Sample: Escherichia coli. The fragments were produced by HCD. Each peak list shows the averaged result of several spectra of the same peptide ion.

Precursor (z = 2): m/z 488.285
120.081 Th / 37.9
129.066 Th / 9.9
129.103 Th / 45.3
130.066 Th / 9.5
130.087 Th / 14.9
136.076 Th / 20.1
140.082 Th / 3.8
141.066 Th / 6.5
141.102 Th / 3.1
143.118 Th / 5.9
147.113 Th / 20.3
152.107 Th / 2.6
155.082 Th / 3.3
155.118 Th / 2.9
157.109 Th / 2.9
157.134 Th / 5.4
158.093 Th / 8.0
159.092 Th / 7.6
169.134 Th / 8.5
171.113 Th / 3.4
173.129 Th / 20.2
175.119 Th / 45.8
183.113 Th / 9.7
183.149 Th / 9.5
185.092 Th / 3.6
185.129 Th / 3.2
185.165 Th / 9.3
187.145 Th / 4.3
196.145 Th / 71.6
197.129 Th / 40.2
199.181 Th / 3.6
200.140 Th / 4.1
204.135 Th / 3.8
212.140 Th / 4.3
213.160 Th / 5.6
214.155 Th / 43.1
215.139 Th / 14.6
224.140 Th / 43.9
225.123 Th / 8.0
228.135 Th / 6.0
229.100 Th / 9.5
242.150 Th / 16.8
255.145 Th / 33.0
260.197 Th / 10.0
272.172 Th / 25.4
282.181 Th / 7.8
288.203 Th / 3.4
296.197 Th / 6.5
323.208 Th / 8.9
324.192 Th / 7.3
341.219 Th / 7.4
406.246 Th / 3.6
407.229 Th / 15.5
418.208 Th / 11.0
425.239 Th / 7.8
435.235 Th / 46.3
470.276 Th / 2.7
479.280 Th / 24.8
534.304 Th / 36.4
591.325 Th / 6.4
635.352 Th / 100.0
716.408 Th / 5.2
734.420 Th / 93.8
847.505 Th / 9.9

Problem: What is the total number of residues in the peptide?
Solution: Number of residues: 8.

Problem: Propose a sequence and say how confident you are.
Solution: QLVTVYPR
Probability correct: 99%

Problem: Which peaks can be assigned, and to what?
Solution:
| m/z | ion |
|---|---|
| 175.119 | y1 |
| 272.172 | y2 |
| 435.235 | y3 |
| 534.304 | y4 |
| 635.352 | y5 |
| 734.420 | y6 |
| 847.505 | y7 |
| 242.150 | b2 |
| 341.219 | b3 |
| 157.109 | y1-H2O |
| 158.093 | y1-NH3 |
| 255.145 | y2-NH3 |
| 418.208 | y3-NH3 |
| 716.408 | y6-H2O |
| 224.140 | b2-H2O |
| 225.123 | b2-NH3 |
| 323.208 | b3-H2O |
| 324.192 | b3-NH3 |
| 425.239 | b4-NH3 |
| 214.155 | a2 |
| 479.280 | parent-H2O²⁺ |
| 185.165 | int LV-CO |
| 213.160 | int LV |
| 136.076 | Imm-Y |

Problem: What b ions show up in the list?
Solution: b2 and b3.

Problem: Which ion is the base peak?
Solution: Assignment for m/z 635.352: y5, i.e. the last 5 residues (TVYPR), charge 1+.